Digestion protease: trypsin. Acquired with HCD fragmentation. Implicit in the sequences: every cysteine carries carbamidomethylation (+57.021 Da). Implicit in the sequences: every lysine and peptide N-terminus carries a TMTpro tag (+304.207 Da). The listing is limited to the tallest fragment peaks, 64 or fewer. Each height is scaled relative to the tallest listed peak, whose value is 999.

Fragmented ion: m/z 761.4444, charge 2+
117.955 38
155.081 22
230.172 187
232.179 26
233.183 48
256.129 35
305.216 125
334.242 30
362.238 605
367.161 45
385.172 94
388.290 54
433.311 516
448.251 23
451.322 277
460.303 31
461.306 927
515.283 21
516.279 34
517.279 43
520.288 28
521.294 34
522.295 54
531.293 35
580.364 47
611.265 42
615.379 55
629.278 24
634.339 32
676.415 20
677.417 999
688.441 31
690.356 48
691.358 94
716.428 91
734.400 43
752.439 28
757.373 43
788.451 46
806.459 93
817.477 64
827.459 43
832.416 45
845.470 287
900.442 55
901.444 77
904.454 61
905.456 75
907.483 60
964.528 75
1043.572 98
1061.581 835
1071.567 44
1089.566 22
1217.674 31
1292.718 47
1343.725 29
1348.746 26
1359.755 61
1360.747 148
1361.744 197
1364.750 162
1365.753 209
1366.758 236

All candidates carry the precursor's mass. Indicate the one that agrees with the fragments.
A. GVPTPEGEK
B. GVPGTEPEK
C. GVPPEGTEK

It's B: GVPGTEPEK. Ion matches (b and y): 8 for A, 13 for B and 8 for C.

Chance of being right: 99%
Interpreted peaks:
677.417 y3+
461.306 b2+
1061.581 y7+
362.238 b1+
433.311 a2+
845.470 b6+
451.322 y1+
305.216 intact tag
1043.572 y7-H2O+
385.172 int. PGTE
806.459 y4+
716.428 b5+
964.528 y6+
817.477 a6+
615.379 b4+
580.364 y2+
788.451 y4-H2O+
1071.567 b8+
827.459 b6-H2O+
611.265 int. PGTEPE
256.129 int. PGT
531.293 y7++
334.242 a1+
752.439 parent-H2O++
155.081 int. PG